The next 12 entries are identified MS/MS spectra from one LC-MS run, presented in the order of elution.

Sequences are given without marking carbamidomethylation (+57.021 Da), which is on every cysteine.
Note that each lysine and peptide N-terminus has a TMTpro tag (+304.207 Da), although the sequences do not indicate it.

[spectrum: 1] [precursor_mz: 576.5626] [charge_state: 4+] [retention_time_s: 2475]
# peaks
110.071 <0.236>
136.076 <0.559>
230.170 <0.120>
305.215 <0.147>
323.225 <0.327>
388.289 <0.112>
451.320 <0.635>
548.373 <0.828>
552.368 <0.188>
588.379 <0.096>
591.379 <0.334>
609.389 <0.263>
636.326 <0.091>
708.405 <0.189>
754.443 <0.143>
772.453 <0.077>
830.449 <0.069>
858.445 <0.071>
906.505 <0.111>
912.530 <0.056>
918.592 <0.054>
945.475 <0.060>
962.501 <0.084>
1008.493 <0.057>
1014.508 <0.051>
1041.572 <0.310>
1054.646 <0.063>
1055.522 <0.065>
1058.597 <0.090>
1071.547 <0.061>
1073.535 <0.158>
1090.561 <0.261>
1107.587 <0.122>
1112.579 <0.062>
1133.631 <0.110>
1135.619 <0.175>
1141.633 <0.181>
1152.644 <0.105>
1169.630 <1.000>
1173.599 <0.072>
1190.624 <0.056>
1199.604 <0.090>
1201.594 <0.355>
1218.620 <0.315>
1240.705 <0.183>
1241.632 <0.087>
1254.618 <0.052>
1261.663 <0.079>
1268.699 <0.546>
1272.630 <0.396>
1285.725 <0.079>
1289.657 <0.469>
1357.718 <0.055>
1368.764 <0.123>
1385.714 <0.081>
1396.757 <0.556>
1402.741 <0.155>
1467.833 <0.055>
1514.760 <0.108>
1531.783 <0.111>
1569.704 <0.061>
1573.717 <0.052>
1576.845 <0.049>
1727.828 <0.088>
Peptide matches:
1) QGTFHSQQALEYGTK (confidence 99%)
Monoisotopic mass: 2302.2203 Da
Fragment annotation: 110.071 (Imm-H), 136.076 (Imm-Y), 305.215 (tag ion), 451.320 (y1), 552.368 (y2), 591.379 (y3-H2O), 609.389 (y3), 636.326 (b9-H2O²⁺), 754.443 (y4-H2O), 772.453 (y4), 858.445 (b5-NH3), 945.475 (b6-NH3), 962.501 (b6), 1073.535 (b7-NH3), 1090.561 (b7), 1190.624 (a8), 1201.594 (b8-NH3), 1218.620 (b8), 1261.663 (a9), 1272.630 (b9-NH3), 1289.657 (b9), 1385.714 (b10-NH3), 1402.741 (b10), 1514.760 (b11-NH3), 1531.783 (b11)

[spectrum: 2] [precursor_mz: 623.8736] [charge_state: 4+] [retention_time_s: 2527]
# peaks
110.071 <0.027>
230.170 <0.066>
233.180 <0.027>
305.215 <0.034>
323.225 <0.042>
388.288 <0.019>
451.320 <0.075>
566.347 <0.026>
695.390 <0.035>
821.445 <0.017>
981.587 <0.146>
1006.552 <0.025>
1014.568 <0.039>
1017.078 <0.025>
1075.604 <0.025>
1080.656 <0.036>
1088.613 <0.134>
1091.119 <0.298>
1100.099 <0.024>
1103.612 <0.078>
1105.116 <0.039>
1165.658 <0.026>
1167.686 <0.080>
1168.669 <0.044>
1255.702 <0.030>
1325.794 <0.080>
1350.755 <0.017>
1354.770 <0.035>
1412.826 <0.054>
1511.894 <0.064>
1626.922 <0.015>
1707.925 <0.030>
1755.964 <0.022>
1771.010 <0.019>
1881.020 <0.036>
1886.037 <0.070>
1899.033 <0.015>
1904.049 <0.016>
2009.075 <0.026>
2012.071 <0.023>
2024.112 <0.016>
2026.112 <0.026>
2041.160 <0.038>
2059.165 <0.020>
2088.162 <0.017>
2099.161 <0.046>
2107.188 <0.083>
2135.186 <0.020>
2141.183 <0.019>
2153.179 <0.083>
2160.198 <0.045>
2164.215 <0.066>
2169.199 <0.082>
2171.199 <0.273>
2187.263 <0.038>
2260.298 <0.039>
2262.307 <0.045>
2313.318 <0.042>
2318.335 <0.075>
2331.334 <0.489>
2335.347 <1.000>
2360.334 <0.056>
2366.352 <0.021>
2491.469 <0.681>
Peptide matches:
1) KEDVSPTKEDK (confidence 90%)
Monoisotopic mass: 2491.4640 Da
Source protein: Protein OS-9 (Os9, Q5RKH6)
Protein's organism: Rattus norvegicus
Fragment annotation: 305.215 (tag ion), 451.320 (y1), 566.347 (y2), 695.390 (y3), 981.587 (b3), 1080.656 (b4), 1167.686 (b5), 1325.794 (y6), 1412.826 (y7), 1511.894 (y8), 1626.922 (y9), 1755.964 (y10)

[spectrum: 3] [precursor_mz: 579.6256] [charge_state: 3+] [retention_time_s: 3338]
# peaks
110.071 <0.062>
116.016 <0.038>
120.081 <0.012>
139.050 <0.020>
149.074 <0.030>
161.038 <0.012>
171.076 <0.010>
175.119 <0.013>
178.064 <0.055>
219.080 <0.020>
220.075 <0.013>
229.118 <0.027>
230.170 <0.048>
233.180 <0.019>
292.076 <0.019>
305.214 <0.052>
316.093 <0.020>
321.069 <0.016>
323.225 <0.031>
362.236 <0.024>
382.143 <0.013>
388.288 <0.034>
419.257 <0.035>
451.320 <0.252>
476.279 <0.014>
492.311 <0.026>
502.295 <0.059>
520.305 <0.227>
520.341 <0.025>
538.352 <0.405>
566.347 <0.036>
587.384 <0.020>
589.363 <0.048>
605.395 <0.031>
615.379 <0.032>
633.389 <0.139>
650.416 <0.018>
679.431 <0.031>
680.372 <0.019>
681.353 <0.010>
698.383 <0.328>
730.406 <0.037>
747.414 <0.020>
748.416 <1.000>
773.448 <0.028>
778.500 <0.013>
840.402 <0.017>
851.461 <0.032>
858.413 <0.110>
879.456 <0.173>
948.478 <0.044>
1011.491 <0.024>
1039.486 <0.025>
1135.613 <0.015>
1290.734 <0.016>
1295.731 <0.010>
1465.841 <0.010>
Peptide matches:
1) GGTLDMCCSK (confidence 99%)
Monoisotopic mass: 1735.8552 Da
Source protein: protein-tyrosine-phosphatase (Ptpn5, A0A0G2QC31)
Protein's organism: Rattus norvegicus
Fragment annotation: 229.118 (int. LD), 292.076 (int. MC), 305.214 (tag ion), 321.069 (int. CC), 362.236 (b1), 419.257 (b2), 451.320 (y1), 492.311 (a3), 502.295 (b3-H2O), 520.305 (b3), 520.341 (y2-H2O), 538.352 (y2), 605.395 (a4), 615.379 (b4-H2O), 633.389 (b4), 680.372 (y3-H2O), 681.353 (y3-NH3), 698.383 (y3), 730.406 (b5-H2O), 748.416 (b5), 840.402 (y4-H2O), 851.461 (a6), 858.413 (y4), 879.456 (b6), 1011.491 (a7), 1039.486 (b7)

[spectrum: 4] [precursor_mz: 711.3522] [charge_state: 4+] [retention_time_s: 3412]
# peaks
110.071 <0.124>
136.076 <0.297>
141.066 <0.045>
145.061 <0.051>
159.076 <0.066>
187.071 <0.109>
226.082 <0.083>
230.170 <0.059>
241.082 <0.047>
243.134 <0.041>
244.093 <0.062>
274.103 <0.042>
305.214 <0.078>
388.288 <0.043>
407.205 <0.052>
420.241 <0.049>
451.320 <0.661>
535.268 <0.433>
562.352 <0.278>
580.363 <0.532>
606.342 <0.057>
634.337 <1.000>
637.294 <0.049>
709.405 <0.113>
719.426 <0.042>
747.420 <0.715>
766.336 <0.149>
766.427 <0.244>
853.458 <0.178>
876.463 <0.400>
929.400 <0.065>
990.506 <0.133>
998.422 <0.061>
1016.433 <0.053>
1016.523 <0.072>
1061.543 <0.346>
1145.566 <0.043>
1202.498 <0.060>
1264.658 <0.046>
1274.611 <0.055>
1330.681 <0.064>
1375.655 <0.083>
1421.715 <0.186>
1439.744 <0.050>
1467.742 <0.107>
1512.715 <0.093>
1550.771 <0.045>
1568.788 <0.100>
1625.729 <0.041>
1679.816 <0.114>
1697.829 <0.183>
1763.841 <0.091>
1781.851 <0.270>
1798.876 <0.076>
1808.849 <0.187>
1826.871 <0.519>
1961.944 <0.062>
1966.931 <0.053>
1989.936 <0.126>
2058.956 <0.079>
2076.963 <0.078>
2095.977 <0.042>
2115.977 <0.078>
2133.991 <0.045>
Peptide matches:
1) DDVIENAPTAHTEEYSGEEK (confidence 99%)
Monoisotopic mass: 2841.3802 Da
Fragment annotation: 110.071 (Imm-H), 136.076 (Imm-Y), 145.061 (int. SG), 159.076 (int. GE-CO), 187.071 (int. GE), 226.082 (int. EN-H2O), 243.134 (int. IE), 244.093 (int. EN), 274.103 (int. SGE), 305.214 (tag ion), 407.205 (int. PTAH), 420.241 (b1), 451.320 (y1), 535.268 (b2), 562.352 (y2-H2O), 580.363 (y2), 606.342 (a3), 634.337 (b3), 637.294 (int. PTAHTE), 709.405 (y3), 719.426 (a4), 747.420 (b4), 766.427 (y4), 853.458 (y5), 876.463 (b5), 990.506 (b6), 1016.523 (y6), 1061.543 (b7), 1145.566 (y7), 1274.611 (y8), 1330.681 (b10), 1375.655 (y9), 1439.744 (a11), 1467.742 (b11), 1512.715 (y10), 1550.771 (b12-H2O), 1568.788 (b12), 1679.816 (b13-H2O), 1697.829 (b13), 1763.841 (y13-H2O), 1781.851 (y13), 1798.876 (a14), 1808.849 (b14-H2O), 1826.871 (b14), 1961.944 (a15), 1966.931 (y15), 1989.936 (b15), 2058.956 (b16-H2O), 2076.963 (b16), 2095.977 (y16), 2115.977 (b17-H2O), 2133.991 (b17)

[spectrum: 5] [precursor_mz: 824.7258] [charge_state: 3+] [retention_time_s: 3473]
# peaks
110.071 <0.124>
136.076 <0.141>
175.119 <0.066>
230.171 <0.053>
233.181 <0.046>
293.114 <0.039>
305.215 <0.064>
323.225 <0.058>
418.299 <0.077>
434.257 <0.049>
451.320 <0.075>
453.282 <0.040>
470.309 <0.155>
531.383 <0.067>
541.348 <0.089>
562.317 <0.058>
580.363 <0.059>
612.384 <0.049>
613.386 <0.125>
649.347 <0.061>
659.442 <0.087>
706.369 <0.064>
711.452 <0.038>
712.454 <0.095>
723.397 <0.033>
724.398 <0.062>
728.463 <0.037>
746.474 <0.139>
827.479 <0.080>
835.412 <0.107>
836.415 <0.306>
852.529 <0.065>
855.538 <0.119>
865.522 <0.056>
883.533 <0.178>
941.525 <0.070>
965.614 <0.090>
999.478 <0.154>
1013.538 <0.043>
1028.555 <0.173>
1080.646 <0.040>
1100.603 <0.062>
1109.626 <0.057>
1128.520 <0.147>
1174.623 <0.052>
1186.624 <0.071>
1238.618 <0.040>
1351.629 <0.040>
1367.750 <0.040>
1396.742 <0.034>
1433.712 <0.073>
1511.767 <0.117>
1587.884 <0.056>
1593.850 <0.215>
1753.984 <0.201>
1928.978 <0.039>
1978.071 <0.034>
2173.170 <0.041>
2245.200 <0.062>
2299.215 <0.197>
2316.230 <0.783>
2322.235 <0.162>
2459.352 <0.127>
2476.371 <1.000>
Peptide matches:
1) EQSGEYECSASNDVAAPVVR (confidence 90%)
Monoisotopic mass: 2471.1559 Da
Source protein: Neurotrimin (Ntm, Q62718)
Protein's organism: Rattus norvegicus
Fragment annotation: 136.076 (Imm-Y), 175.119 (y1), 305.215 (tag ion), 434.257 (b1), 453.282 (y4-NH3), 470.309 (y4), 541.348 (y5), 562.317 (b2), 612.384 (y6), 649.347 (b3), 706.369 (b4), 711.452 (y7), 835.412 (b5)

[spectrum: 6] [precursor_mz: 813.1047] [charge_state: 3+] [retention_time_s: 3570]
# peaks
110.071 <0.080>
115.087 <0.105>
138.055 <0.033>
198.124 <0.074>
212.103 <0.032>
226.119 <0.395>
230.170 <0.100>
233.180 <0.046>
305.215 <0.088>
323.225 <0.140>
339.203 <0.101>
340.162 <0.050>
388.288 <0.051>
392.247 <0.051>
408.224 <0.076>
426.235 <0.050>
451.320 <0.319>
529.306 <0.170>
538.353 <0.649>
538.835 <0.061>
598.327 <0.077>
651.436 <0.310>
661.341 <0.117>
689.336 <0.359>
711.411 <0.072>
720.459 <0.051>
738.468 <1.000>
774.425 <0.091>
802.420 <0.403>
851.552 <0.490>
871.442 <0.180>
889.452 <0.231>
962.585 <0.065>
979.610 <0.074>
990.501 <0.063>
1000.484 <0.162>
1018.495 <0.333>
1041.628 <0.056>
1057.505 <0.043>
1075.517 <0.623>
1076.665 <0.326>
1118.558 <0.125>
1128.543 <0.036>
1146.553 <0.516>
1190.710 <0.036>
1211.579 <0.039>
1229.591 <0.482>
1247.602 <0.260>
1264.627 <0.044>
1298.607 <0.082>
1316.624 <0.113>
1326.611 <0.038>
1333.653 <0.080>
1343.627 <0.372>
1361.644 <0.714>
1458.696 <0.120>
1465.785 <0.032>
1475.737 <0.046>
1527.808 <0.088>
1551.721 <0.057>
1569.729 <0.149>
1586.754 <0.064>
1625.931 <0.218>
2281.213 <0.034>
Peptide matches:
1) SHCLSEGATNPQISLSK (confidence 99%)
Monoisotopic mass: 2436.2928 Da
Source protein: TIAM Rac1 associated GEF 1 (Tiam1, A0ABK0LCY7)
Protein's organism: Rattus norvegicus
Fragment annotation: 110.071 (Imm-H), 198.124 (int. PQ-CO), 212.103 (int. NP), 226.119 (int. PQ), 305.215 (tag ion), 339.203 (int. PQI), 340.162 (int. NPQ), 392.247 (b1), 426.235 (int. PQIS), 451.320 (y1), 529.306 (b2), 538.353 (y2), 538.835 (y7²⁺), 651.436 (y3), 661.341 (a3), 689.336 (b3), 720.459 (y4-H2O), 738.468 (y4), 774.425 (a4), 802.420 (b4), 851.552 (y5), 871.442 (b5-H2O), 889.452 (b5), 962.585 (y6-NH3), 979.610 (y6), 990.501 (a6), 1000.484 (b6-H2O), 1018.495 (b6), 1057.505 (b7-H2O), 1075.517 (b7), 1076.665 (y7), 1118.558 (a8), 1128.543 (b8-H2O), 1146.553 (b8), 1190.710 (y8), 1229.591 (b9-H2O), 1247.602 (b9), 1333.653 (a10), 1343.627 (b10-H2O), 1361.644 (b10), 1458.696 (b11), 1569.729 (b12-NH3), 1586.754 (b12)

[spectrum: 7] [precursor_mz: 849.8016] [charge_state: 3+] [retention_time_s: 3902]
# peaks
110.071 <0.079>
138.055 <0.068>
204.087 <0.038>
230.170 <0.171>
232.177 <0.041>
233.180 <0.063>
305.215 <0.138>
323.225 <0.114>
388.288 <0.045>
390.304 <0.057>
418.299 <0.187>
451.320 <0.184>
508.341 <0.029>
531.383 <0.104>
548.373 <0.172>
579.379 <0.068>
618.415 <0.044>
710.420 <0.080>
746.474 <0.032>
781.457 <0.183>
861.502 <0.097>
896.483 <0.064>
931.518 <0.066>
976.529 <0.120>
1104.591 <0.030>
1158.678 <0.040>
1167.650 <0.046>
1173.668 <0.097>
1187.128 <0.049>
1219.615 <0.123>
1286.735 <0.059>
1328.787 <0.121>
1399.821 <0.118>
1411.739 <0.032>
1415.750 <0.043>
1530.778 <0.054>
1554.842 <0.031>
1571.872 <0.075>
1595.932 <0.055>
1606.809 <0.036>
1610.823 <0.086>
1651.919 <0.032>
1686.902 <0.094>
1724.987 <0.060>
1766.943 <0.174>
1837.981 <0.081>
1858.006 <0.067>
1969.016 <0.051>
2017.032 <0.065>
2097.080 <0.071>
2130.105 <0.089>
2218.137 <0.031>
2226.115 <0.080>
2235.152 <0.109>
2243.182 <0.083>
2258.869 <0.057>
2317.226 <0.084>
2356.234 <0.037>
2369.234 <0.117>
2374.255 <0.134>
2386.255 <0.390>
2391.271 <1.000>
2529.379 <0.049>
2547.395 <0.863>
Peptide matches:
1) LLSQDDQDKDAMQK (confidence 99%)
Monoisotopic mass: 2546.3832 Da
Fragment annotation: 305.215 (tag ion), 390.304 (a1), 418.299 (b1), 451.320 (y1), 531.383 (b2), 579.379 (y2), 618.415 (b3), 710.420 (y3), 746.474 (b4), 781.457 (y4), 861.502 (b5), 896.483 (y5), 976.529 (b6), 1104.591 (b7), 1219.615 (b8), 1328.787 (y6), 1554.842 (y8-NH3), 1571.872 (y8), 1651.919 (b9), 1686.902 (y9), 1766.943 (b10), 1837.981 (b11), 1969.016 (b12), 2017.032 (y12), 2097.080 (b13), 2130.105 (y13), 2547.395 (parent)

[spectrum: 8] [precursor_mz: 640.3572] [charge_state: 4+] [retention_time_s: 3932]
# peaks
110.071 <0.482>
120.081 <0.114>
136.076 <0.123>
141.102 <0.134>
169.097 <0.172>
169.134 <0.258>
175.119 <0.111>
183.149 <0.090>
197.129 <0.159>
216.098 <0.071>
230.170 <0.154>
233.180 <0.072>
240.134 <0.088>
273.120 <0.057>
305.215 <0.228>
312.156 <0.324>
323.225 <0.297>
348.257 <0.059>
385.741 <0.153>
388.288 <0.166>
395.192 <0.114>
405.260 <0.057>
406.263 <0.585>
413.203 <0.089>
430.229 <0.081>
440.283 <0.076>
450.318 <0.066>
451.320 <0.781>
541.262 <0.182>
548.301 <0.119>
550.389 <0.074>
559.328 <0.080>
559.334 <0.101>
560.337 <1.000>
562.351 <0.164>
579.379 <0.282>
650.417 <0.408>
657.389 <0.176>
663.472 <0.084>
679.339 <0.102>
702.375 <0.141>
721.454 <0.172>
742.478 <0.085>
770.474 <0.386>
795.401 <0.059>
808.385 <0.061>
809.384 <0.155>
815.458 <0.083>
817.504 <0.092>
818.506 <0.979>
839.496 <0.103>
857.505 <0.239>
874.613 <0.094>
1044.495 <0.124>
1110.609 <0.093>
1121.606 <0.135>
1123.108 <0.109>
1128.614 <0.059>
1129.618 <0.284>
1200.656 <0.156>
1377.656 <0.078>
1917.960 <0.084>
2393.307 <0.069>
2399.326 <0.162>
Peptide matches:
1) TPGPLSSQGAPVDTQPAAQK (confidence 99%)
Monoisotopic mass: 2557.3997 Da
Source protein: Synaptojanin-1 (Synj1, Q62910)
Protein's organism: Rattus norvegicus
Fragment annotation: 141.102 (int. AP-CO), 169.097 (int. AP), 169.134 (int. PV-CO), 197.129 (int. PV), 216.098 (int. SQ), 240.134 (int. PAA), 273.120 (int. SQG), 305.215 (tag ion), 312.156 (int. PVD), 406.263 (b1), 413.203 (int. PVDT), 451.320 (y1), 541.262 (int. PVDTQ), 560.337 (b3), 562.351 (y2-NH3), 579.379 (y2), 650.417 (y3), 657.389 (b4), 721.454 (y4), 742.478 (a5), 770.474 (b5), 818.506 (y5), 839.496 (b6-H2O), 857.505 (b6), 1129.618 (b9), 1200.656 (b10)

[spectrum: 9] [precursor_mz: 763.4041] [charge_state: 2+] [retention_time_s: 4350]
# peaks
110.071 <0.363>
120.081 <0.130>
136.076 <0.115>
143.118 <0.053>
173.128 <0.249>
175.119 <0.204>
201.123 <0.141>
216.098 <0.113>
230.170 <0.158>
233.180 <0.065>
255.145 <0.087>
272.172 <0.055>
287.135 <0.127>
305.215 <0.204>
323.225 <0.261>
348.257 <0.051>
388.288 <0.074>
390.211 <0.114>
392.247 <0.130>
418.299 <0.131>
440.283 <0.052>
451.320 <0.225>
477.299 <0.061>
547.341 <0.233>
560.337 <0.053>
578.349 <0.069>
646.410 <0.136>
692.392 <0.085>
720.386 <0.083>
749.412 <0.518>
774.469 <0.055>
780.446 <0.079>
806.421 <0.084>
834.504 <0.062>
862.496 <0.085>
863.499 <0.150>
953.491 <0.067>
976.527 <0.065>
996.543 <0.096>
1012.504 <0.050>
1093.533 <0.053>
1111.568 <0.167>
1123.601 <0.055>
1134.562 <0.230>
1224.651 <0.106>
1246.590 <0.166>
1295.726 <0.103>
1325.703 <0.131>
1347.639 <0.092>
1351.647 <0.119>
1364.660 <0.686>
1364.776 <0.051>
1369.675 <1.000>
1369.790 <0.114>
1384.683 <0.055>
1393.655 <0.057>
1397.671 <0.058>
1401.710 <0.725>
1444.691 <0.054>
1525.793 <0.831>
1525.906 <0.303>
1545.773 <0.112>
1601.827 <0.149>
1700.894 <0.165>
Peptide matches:
1) SPSTEFIGMPR (confidence 90%)
Monoisotopic mass: 1524.7931 Da
Source protein: Glutamate carboxypeptidase 2 (Folh1, P70627)
Protein's organism: Rattus norvegicus
Fragment annotation: 120.081 (Imm-F), 175.119 (y1), 255.145 (y2-NH3), 272.172 (y2), 305.215 (tag ion), 392.247 (b1), 720.386 (y6), 806.421 (b5), 953.491 (b6), 1123.601 (b8), 1134.562 (y10), 1525.793 (parent)
Likely interfering peptide: TATNGLVTLDNTNLQIHR [z=3] - 477.299 (b2), 578.349 (b3), 692.392 (b4), 749.412 (b5), 780.446 (y6), 862.496 (b6)

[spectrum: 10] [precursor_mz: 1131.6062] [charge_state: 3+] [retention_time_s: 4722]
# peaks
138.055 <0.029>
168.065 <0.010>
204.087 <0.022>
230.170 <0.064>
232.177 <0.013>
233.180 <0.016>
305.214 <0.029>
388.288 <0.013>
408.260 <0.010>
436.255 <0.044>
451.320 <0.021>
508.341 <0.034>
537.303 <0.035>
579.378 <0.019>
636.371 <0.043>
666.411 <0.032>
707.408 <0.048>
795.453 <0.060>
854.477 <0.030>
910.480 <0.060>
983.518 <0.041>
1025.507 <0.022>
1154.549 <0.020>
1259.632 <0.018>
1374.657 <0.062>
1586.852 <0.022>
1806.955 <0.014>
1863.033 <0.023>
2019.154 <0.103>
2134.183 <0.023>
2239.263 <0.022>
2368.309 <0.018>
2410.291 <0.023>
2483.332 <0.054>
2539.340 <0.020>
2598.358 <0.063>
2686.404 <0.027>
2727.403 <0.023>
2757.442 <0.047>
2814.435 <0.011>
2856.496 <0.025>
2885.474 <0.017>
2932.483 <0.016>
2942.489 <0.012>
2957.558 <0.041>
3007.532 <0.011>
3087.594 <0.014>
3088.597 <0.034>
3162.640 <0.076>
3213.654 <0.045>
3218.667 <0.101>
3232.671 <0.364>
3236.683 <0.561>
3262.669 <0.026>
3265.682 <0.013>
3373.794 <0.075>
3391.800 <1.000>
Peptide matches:
1) MTVAFEFEDKKEDDESAGK (confidence 99%)
Monoisotopic mass: 3391.7964 Da
Fragment annotation: 305.214 (tag ion), 408.260 (a1), 436.255 (b1), 451.320 (y1), 508.341 (y2), 537.303 (b2), 579.378 (y3), 636.371 (b3), 666.411 (y4), 707.408 (b4), 795.453 (y5), 854.477 (b5), 910.480 (y6), 983.518 (b6), 1025.507 (y7), 1154.549 (y8), 1259.632 (b8), 1374.657 (b9), 1586.852 (y9), 1806.955 (b10), 2019.154 (y10), 2134.183 (y11), 2239.263 (b11), 2368.309 (b12), 2410.291 (y13), 2483.332 (b13), 2539.340 (y14), 2598.358 (b14), 2686.404 (y15), 2727.403 (b15), 2757.442 (y16), 2814.435 (b16), 2856.496 (y17), 2885.474 (b17), 2942.489 (b18), 2957.558 (y18)

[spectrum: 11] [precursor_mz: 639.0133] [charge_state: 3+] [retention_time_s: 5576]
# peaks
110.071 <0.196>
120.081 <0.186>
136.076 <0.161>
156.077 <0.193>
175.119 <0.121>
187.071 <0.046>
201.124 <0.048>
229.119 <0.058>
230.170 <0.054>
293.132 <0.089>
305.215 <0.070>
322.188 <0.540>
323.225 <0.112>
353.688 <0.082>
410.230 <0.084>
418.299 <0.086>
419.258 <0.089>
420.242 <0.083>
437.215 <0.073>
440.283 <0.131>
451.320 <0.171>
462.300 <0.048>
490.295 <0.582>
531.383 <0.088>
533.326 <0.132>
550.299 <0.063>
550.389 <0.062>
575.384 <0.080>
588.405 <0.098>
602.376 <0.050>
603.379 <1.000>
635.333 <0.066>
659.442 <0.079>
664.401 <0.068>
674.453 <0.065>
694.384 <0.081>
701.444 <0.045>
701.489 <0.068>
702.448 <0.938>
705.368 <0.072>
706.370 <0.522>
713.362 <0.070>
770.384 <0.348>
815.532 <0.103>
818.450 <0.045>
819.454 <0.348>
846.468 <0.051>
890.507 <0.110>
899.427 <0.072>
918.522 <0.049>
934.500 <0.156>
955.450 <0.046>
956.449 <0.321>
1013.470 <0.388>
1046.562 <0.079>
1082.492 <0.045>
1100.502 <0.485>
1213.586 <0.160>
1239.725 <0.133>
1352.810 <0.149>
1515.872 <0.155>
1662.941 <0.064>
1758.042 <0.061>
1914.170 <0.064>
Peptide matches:
1) NALVLSGGEGYIDFR (confidence 99%)
Monoisotopic mass: 1914.0172 Da
Source protein: C-Jun-amino-terminal kinase-interacting protein 3 (Mapk8ip3, E9PSK7)
Protein's organism: Rattus norvegicus
Fragment annotation: 120.081 (Imm-F), 136.076 (Imm-Y), 175.119 (y1), 187.071 (int. GE), 201.124 (int. LS), 229.119 (int. ID), 305.215 (tag ion), 322.188 (y2), 419.258 (b1), 437.215 (y3), 462.300 (a2), 490.295 (b2), 550.299 (y4), 575.384 (a3), 603.379 (b3), 674.453 (a4), 702.448 (b4), 713.362 (y5), 770.384 (y6), 815.532 (b5), 899.427 (y7), 956.449 (y8), 1013.470 (y9), 1082.492 (y10-H2O), 1100.502 (y10), 1213.586 (y11)

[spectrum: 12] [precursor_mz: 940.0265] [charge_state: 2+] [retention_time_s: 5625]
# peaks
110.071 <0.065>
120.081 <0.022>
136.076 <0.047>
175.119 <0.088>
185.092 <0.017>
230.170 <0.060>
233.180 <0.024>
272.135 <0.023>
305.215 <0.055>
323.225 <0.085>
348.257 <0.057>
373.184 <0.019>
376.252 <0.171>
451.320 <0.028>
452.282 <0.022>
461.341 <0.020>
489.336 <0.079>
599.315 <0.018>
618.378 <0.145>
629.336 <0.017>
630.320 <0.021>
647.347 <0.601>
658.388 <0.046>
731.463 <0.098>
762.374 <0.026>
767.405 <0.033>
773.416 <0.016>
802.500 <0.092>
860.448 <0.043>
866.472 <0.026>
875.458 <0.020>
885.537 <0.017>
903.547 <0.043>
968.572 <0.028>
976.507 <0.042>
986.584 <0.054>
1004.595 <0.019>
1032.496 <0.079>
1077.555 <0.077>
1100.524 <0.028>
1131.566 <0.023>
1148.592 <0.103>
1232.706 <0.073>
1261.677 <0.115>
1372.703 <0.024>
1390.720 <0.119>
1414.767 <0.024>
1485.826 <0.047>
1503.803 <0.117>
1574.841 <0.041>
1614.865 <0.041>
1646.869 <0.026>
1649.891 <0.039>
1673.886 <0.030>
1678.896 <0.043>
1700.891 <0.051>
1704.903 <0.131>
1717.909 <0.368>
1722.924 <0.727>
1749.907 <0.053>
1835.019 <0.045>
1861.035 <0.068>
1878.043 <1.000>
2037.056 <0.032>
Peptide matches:
1) AIELATTLDGSLTNR (confidence 99%)
Monoisotopic mass: 1878.0383 Da
Fragment annotation: 175.119 (y1), 272.135 (y2-NH3), 305.215 (tag ion), 348.257 (a1), 373.184 (y3-NH3), 376.252 (b1), 461.341 (a2), 489.336 (b2), 618.378 (b3), 629.336 (y6-H2O), 630.320 (y6-NH3), 647.347 (y6), 731.463 (b4), 762.374 (y7), 802.500 (b5), 875.458 (y8), 885.537 (b6-H2O), 903.547 (b6), 976.507 (y9), 986.584 (b7-H2O), 1004.595 (b7), 1077.555 (y10), 1131.566 (y11-NH3), 1148.592 (y11), 1232.706 (b9), 1261.677 (y12), 1372.703 (y13-H2O), 1390.720 (y13), 1503.803 (y14)

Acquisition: The sample material stems from Rattus norvegicus. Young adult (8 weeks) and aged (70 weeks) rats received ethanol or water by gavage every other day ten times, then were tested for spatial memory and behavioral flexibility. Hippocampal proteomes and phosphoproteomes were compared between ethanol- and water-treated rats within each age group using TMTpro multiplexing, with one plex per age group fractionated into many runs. Conditions of this sample: material: hippocampus; time: young adult (8 weeks old at start); tmt mix: ethanol gavage and water gavage rats; fraction: 3. Digestion of the proteins employed trypsin. The instrument was Q Exactive HF.